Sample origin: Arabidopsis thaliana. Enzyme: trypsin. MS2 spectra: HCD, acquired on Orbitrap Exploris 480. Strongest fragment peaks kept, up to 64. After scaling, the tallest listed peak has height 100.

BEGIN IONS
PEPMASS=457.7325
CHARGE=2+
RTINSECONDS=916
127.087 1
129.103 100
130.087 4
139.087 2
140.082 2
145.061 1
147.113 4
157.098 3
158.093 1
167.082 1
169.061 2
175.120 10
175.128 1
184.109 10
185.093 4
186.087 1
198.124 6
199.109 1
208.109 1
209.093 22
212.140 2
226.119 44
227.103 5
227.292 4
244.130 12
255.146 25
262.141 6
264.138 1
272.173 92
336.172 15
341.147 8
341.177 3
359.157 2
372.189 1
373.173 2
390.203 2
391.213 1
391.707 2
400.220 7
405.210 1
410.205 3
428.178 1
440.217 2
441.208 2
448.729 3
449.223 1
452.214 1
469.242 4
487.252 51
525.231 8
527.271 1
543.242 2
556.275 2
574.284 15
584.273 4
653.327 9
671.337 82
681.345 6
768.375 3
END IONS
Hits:
1. DKPSPQDK (prob. 0.99)
Modifications: none
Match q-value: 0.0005
Precursor neutral mass: 913.450 Da
Order taken from the database: none
Ions assigned: {"129.103": "y(1)-H2O", "130.087": "y(1)-NH3", "147.113": "y(1)", "157.098": "int(PS-CO)", "167.082": "int(PS-H2O)", "185.093": "int(PS)", "226.119": "b(2)-H2O", "227.103": "b(2)-NH3", "244.130": "b(2)", "262.141": "y(2)", "336.172": "y(6)++", "341.147": "int(PQD)", "372.189": "y(3)-H2O", "373.173": "y(3)-NH3", "390.203": "y(3)", "391.213": "y(7)-H2O++", "391.707": "y(7)-NH3++", "400.220": "y(7)++", "410.205": "b(4)-H2O", "428.178": "int(SPQD)", "448.729": "prec-H2O++", "449.223": "prec-NH3++", "469.242": "y(4)-H2O", "487.252": "y(4)", "525.231": "int(PSPQD)", "556.275": "y(5)-H2O", "574.284": "y(5)", "653.327": "b(6)", "671.337": "y(6)"}